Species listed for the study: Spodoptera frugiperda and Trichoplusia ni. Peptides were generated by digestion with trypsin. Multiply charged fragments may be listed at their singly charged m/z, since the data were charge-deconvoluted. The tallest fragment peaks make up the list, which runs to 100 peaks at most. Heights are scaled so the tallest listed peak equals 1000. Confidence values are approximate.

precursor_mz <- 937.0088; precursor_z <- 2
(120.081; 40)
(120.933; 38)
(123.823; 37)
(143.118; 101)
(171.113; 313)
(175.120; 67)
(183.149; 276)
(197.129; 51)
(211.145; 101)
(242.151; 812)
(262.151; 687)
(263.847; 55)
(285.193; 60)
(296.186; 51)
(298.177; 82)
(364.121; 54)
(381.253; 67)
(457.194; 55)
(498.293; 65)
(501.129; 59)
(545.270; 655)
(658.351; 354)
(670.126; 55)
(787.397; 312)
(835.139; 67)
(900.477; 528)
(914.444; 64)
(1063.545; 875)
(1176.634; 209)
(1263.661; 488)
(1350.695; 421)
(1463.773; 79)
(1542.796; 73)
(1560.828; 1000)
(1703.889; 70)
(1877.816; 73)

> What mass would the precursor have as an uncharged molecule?
1872.003 Da, where the mass equals 2 times (m/z − 1.00728).

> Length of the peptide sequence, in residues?
18 residues in total.

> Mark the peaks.
175.120 = y1, 262.151 = y2, 545.270 = y5, 658.351 = y6, 787.397 = y7, 900.477 = y8, 1063.545 = y9, 1176.634 = y10, 1263.661 = y11, 1350.695 = y12, 1463.773 = y13, 1560.828 = y14, 171.113 = b2, 242.151 = b3, 143.118 = a2, 183.149 = internal PL-CO, 211.145 = internal PL, 298.177 = internal PLS, 498.293 = internal PLSSL

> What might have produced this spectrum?
GIAAPLSSLYLELPADSR
Estimated confidence: 99%